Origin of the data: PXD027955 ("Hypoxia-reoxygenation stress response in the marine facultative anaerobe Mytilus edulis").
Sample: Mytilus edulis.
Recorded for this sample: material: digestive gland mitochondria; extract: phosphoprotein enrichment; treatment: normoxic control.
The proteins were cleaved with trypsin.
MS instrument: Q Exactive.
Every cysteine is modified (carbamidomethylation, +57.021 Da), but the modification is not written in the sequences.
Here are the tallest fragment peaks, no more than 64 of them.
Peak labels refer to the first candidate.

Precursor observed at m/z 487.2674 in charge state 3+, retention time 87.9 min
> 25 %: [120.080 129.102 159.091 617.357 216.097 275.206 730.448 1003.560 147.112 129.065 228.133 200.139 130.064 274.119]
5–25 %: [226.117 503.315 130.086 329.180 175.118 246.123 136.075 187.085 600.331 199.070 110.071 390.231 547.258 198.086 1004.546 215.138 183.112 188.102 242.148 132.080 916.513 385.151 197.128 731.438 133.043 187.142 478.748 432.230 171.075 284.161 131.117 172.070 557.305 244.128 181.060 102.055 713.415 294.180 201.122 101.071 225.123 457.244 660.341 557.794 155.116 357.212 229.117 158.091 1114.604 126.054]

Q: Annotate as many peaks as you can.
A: [(147.112, "y1"), (275.206, "y2"), (390.231, "y3"), (503.315, "y4"), (617.357, "y5"), (730.448, "y6"), (916.513, "y7"), (1003.560, "y8"), (216.097, "b2"), (329.180, "b3"), (457.244, "b4"), (129.102, "y1-H2O"), (130.086, "y1-NH3"), (600.331, "y5-NH3"), (713.415, "y6-NH3"), (357.212, "y6-NH3^2+"), (557.305, "y9-H2O^2+"), (557.794, "y9-NH3^2+"), (198.086, "b2-H2O"), (199.070, "b2-NH3"), (188.102, "a2"), (200.139, "internal NL-CO"), (201.122, "internal LD-CO"), (228.133, "internal NL"), (229.117, "internal LD"), (242.148, "internal LQ"), (244.128, "internal DK"), (246.123, "internal SW-CO"), (274.119, "internal SW"), (101.071, "imm. Q"), (159.091, "imm. W")]

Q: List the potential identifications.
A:
#1 TNLQSWLNLDKK (confidence 0.99)

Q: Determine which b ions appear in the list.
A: b2, b3 and b4.

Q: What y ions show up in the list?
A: y1, y2, y3, y4, y5, y6, y7 and y8.